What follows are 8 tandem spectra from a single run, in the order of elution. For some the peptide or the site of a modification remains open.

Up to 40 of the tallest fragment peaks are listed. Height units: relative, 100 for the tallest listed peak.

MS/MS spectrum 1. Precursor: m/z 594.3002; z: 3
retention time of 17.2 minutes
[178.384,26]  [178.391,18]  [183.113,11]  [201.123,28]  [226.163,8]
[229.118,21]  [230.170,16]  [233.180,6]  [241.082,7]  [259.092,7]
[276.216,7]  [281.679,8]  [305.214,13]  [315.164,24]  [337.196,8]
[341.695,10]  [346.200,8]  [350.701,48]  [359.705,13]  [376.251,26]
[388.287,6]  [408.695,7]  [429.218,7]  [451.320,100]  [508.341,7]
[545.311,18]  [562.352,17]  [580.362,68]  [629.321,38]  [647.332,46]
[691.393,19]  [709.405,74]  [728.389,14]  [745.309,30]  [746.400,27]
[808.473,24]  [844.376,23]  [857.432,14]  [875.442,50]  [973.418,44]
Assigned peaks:
451.320	y1
226.163	y1++
580.362	y2
709.405	y3
808.473	y4
376.251	b1
745.309	b4
844.376	b5
973.418	b6
562.352	y2-H2O
281.679	y2-H2O++
691.393	y3-H2O
346.200	y3-H2O++
647.332	b4-H3PO4
746.400	b5-H3PO4
875.442	b6-H3PO4
201.123	internal-VE-CO
229.118	internal-VE
241.082	internal-EE-H2O
259.092	internal-EE
305.214	whole tag
Candidate: [TMTpro]-ASS[Phospho]DVEVEEK[TMTpro]
Probability correct: 60%
Competing matches: [TMTpro]-AS[Phospho]SDVEVEEK[TMTpro] (40%)

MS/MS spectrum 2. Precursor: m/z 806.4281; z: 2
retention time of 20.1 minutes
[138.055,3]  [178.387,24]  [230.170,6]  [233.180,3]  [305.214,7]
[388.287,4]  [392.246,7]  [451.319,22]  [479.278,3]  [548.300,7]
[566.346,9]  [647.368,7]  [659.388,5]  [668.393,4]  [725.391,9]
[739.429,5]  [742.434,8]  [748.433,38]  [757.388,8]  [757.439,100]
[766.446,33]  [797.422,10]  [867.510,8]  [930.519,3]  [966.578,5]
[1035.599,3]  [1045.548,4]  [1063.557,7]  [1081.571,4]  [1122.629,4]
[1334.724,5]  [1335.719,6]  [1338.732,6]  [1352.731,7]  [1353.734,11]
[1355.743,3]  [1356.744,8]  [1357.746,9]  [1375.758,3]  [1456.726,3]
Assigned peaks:
451.319	y1
566.346	y2
867.510	y5
966.578	y6
392.246	b1
479.278	b2
1035.599	y7-H3PO4
1122.629	y8-H3PO4
548.300	b3-H3PO4
647.368	b4-H3PO4
1063.557	b8-H3PO4
757.439	p-H3PO4++
797.422	p-H2O++
305.214	whole tag
Candidate: [TMTpro]-SSS[Phospho]VTSIDK[TMTpro]
Probability correct: 95%
Order not fixed by the main ion series: T5-I7

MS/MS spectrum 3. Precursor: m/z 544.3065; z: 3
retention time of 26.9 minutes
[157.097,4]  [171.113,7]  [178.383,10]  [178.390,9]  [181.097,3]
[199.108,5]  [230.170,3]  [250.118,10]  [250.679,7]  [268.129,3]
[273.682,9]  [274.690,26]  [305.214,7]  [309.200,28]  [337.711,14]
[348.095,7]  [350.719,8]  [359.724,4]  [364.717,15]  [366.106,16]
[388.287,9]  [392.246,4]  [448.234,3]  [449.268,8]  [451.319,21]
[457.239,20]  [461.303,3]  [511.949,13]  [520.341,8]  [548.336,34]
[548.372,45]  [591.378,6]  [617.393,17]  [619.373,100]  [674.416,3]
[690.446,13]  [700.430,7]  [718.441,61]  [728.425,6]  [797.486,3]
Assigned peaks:
451.319	y1
548.372	y2
274.690	y2++
457.239	y5++
392.246	b1
449.268	b2
548.336	b3
619.373	b4
718.441	b5
617.393	y3-H3PO4
309.200	y3-H3PO4++
359.724	y4-H3PO4++
448.234	y5-H2O++
700.430	b5-H2O
797.486	b6-H2O
520.341	a3
591.378	a4
690.446	a5
157.097	internal-GV
171.113	internal-VA
181.097	internal-PT-H2O
199.108	internal-PT
348.095	internal-PTS[Phospho]-H2O
366.106	internal-PTS[Phospho]
305.214	whole tag
Candidate: [TMTpro]-SGVAVPTS[Phospho]PK[TMTpro]
Probability correct: 98%
Order not fixed by the main ion series: P6-S8

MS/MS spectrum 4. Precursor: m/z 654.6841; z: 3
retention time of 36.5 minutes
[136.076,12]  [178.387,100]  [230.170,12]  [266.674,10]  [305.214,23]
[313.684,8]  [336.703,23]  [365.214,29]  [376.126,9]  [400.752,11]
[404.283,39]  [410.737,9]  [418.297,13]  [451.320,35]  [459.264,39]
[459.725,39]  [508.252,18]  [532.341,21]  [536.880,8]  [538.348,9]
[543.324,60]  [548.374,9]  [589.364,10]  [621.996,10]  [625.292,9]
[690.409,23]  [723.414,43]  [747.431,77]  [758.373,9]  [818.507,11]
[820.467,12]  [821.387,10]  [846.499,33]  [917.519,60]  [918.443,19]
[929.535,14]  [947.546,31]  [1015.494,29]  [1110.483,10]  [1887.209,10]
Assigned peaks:
543.324	y5
821.387	y7
918.443	y8
459.725	y8++
1015.494	y9
508.252	y9++
404.283	b1
532.341	b2
589.364	b3
690.409	b4
747.431	b5
846.499	b6
947.546	b7
313.684	y6-H3PO4++
723.414	y7-H3PO4
820.467	y8-H3PO4
410.737	y8-H3PO4++
917.519	y9-H3PO4
459.264	y9-H3PO4++
929.535	b7-H2O
818.507	a6
376.126	internal-PPT[Phospho]
305.214	whole tag
Candidate: [TMTpro]-VQGTGVTPPPT[Phospho]PLGTR
Probability correct: 98%
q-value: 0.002
Order not fixed by the main ion series: P10-T11, P12-R16

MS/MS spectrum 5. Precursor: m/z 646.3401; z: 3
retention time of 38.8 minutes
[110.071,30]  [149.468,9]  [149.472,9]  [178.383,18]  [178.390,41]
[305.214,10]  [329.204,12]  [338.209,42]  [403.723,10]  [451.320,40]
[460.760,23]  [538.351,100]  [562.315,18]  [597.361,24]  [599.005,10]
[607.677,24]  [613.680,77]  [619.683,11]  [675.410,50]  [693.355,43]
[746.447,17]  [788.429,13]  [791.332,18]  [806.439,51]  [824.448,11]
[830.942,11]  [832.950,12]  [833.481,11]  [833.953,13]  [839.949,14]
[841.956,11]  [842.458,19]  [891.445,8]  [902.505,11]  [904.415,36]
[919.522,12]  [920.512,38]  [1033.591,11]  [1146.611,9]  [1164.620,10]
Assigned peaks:
451.320	y1
538.351	y2
675.410	y3
338.209	y3++
746.447	y4
833.481	y5
920.512	y6
460.760	y6++
1033.591	y7
791.332	b4
904.415	b5
329.204	y3-H2O++
902.505	y6-H2O
562.315	b3-H3PO4
693.355	b4-H3PO4
806.439	b5-H3PO4
919.522	b6-H3PO4
1164.620	b9-H3PO4
613.680	p-H3PO4+++
110.071	imm(H)
305.214	whole tag
Candidate: [TMTpro]-S[Phospho]TSMLISSAHSK[TMTpro]
Probability correct: 45%
Competing matches: [TMTpro]-STS[Phospho]MLISSAHSK[TMTpro] (30%); [TMTpro]-ST[Phospho]SMLISSAHSK[TMTpro] (25%)

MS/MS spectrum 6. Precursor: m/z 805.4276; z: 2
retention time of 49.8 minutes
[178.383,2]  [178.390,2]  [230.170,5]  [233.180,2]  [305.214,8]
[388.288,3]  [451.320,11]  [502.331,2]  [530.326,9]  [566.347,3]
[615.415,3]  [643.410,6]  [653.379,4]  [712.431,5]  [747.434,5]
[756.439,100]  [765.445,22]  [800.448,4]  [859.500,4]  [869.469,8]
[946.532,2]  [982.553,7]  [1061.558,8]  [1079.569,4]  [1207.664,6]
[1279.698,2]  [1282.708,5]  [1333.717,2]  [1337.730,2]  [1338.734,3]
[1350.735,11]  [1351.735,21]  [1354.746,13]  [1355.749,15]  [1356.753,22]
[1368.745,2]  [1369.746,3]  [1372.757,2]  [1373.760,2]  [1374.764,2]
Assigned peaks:
451.320	y1
566.347	y2
653.379	y3
800.448	y4
530.326	b2
643.410	b3
869.469	y5-H3PO4
982.553	y6-H3PO4
712.431	b4-H3PO4
859.500	b5-H3PO4
946.532	b6-H3PO4
1061.558	b7-H3PO4
502.331	a2
615.415	a3
756.439	p-H3PO4++
305.214	whole tag
Candidate: [TMTpro]-PQLS[Phospho]FSDK[TMTpro]
Probability correct: 99%
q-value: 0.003
Order not fixed by the main ion series: P1-Q2

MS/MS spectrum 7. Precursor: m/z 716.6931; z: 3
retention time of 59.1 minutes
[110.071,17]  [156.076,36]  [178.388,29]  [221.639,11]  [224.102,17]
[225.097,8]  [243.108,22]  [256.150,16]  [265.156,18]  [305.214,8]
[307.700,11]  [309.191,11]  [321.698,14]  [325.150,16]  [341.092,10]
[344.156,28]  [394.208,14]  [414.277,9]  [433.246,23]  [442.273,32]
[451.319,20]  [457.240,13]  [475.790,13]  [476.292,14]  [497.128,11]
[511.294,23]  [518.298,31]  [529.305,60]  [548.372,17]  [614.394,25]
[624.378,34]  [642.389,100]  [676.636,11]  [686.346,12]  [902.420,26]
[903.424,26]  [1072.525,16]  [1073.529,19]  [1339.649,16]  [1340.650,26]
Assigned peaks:
156.076	y1
243.108	y2
344.156	y3
457.240	y4
686.346	y6
902.420	y8
1072.525	y10
442.273	b1
221.639	b1++
529.305	b2
265.156	b2++
642.389	b3
321.698	b3++
225.097	y2-H2O
511.294	b2-H2O
256.150	b2-H2O++
624.378	b3-H2O
433.246	b6-H3PO4++
518.298	b8-H3PO4++
414.277	a1
614.394	a3
110.071	imm(H)
305.214	whole tag
903.424	y8 isotope
1073.529	y10 isotope
Candidate: [TMTpro]-HSLPS[Phospho]GLGLSETQITSH
Probability correct: 99%
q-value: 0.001
Order not fixed by the main ion series: P4-L7, G8-L9, S10-E11, T12-Q13

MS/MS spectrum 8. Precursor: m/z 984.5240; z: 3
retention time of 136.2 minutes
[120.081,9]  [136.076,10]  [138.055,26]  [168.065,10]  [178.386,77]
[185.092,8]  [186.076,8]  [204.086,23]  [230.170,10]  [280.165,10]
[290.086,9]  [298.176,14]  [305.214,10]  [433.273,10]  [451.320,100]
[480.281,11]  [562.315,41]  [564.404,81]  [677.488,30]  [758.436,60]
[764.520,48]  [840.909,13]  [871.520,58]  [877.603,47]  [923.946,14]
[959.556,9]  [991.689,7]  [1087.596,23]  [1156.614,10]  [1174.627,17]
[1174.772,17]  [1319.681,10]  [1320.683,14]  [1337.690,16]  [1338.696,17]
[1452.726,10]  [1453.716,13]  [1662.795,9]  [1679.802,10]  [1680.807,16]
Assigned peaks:
451.320	y1
564.404	y2
677.488	y3
764.520	y4
877.603	y5
1174.772	y8
433.273	b1
562.315	b2
758.436	b4
871.520	b5
1087.596	b7
1174.627	b8
1337.690	b9
1452.726	b10
1156.614	b8-H2O
1319.681	b9-H2O
1679.802	b13-H3PO4
185.092	internal-PS
280.165	internal-PSI-H2O
298.176	internal-PSI
136.076	imm(Y)
305.214	whole tag
1320.683	b9-H2O isotope
1338.696	b9 isotope
1453.716	b10 isotope
1680.807	b13-H3PO4 isotope
Candidate: [TMTpro]-QEPVISESYN[Deamidated]GST[Phospho]PSILSLIK[TMTpro]
Probability correct: 85%
Order not fixed by the main ion series: P3-V4, S6-E7, G11-T13, P14-I16

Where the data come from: Sample from Mus musculus. Conditions of this sample: strain: Collaborative Cross strains (mixed in multiplex); material: kidney; treatment: fasted 6 hours; extract: Fe-NTA phosphopeptide enrichment; multiplexed samples: male and female mice of 58 Collaborative Cross strains plus pooled reference. The digestion used Lys-C. Precursors were fragmented using HCD.